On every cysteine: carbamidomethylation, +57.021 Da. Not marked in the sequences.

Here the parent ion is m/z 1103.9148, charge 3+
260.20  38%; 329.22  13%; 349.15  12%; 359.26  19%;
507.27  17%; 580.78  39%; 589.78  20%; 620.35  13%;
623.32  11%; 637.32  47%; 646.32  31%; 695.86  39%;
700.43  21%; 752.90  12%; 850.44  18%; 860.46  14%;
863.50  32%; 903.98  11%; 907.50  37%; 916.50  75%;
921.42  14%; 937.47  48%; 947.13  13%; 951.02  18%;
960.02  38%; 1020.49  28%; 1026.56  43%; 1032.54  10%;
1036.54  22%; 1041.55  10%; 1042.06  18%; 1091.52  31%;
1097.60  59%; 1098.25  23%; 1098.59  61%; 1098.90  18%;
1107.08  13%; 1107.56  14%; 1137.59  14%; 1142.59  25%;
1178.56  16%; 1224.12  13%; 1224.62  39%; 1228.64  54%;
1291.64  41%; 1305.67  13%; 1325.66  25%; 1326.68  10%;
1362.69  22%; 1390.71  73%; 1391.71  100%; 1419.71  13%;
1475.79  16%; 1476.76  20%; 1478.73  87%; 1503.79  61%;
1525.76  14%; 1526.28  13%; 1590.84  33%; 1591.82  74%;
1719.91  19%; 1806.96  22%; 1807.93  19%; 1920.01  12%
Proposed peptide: SYGQRSNQVASLVISKLSYMAYYNNLVLK - 99%
PTMs: none | Monoisotopic mass: 3308.7227 Da | Backbone bonds with an ion: 18 of 28 | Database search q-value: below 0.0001 | Taxon: Nematostella vectensis
Marked peaks: y2 (260.20), internal ISK (329.22), internal YGQ (349.15), y3 (359.26), b11-H2O²⁺ (580.78), b11²⁺ (589.78), b12-H2O²⁺ (637.32), b12²⁺ (646.32), b13²⁺ (695.86), y6 (700.43), y14²⁺ (860.46), y7 (863.50), y15²⁺ (903.98), b17-H2O²⁺ (907.50), b17²⁺ (916.50), b8 (921.42), b18-H2O²⁺ (951.02), b18²⁺ (960.02), b9 (1020.49), y8 (1026.56), b19-H2O²⁺ (1032.54), b19²⁺ (1041.55), b19²⁺ 13C (1042.06), b10 (1091.52), y9 (1097.60), precursor-NH3³⁺ (1098.25), precursor-NH3³⁺ 13C (1098.59), b20²⁺ (1107.08), b21²⁺ (1142.59), b11 (1178.56), b22²⁺ (1224.12), y10 (1228.64), b12 (1291.64), b23²⁺ (1305.67), b13 (1390.71), y11 (1391.71), a14 (1475.79), y12 (1478.73), b14 (1503.79), b27²⁺ (1525.76), b15 (1590.84), y13 (1591.82), y14 (1719.91), y15 (1806.96), y16 (1920.01)

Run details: This one is from Nematostella vectensis. The peptides result from digestion with trypsin. These are HCD spectra acquired on Q Exactive.